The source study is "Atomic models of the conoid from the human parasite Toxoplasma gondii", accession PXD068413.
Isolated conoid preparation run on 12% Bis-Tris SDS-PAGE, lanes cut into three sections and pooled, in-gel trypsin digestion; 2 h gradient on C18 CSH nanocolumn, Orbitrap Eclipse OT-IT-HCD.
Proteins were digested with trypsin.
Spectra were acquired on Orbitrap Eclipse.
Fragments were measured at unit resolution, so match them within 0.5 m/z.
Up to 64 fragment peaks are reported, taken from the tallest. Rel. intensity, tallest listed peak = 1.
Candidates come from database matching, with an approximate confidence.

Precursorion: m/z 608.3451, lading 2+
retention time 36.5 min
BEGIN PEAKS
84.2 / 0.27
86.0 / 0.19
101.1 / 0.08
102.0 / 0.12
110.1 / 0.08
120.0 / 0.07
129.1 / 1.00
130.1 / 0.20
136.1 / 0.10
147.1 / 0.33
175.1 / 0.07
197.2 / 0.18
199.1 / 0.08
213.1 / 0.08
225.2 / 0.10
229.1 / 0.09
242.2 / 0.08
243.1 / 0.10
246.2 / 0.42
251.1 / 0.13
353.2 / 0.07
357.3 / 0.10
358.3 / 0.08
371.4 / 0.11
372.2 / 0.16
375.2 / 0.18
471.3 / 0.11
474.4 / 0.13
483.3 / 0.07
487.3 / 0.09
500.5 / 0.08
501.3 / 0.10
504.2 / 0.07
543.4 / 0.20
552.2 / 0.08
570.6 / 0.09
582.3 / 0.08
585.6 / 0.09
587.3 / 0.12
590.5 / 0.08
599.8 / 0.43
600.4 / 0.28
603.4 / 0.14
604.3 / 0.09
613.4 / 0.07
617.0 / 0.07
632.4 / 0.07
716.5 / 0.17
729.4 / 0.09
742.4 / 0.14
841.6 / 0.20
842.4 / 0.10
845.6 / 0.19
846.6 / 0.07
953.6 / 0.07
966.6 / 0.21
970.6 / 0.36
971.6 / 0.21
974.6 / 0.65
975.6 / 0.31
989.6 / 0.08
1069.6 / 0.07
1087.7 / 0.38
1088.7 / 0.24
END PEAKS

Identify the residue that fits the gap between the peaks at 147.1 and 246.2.
The two peaks differ by 99.1; this matches valine (V), residue mass 99.1.

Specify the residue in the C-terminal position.
Residue: lysine (K).

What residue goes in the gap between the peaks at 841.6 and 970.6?
They sit 129.0 apart, and that matches glutamate (E) (residue mass 129.0).

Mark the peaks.
mz,ion
147.1,y1 +K
246.2,y2 +V
375.2,y3 +E
474.4,y4 +V
603.4,y5 +E
716.5,y6 +L
845.6,y7 +E
974.6,y8 +E
1087.7,y9 +L
242.2,b2 +KL
371.4,b3 +E
500.5,b4 +E
613.4,b5 +L
742.4,b6 +E
841.6,b7 +V
970.6,b8 +E
129.1,y1-18
357.3,y3-18
225.2,b2-17
353.2,b3-18
483.3,b4-17
953.6,b8-17
101.1,a1
599.8,precursor-18^2
842.4,b7 iso1
846.6,y7 iso1
971.6,b8 iso1
975.6,y8 iso1
1088.7,y9 iso1

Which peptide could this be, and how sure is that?
KLEELEVEVK
Assignment confidence: 99%

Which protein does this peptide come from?
G protein gamma domain-containing protein (TGME49_252880, S8FDT0), residues 1687 to 1696.

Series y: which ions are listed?
y1, y2, y3, y4, y5, y6, y7, y8 and y9.

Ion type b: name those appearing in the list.
b2, b3, b4, b5, b6, b7 and b8.

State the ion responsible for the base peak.
The peak at m/z 129.1 belongs to y1-18, i.e. the last residue (K), charge 1+ after loss of water.